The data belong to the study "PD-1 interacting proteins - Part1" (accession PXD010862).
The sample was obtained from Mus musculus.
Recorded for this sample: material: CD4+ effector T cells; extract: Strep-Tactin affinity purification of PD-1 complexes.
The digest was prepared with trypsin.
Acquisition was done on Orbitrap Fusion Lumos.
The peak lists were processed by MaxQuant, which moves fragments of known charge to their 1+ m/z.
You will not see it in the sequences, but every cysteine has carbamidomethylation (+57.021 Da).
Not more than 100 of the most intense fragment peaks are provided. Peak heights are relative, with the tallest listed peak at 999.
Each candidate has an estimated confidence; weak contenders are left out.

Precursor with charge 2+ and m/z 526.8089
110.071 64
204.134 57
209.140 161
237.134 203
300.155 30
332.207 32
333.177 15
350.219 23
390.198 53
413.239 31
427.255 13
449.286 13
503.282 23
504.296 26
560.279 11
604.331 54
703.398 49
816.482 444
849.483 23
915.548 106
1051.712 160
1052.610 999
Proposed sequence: unknown
Observed mass: 1051.603 Da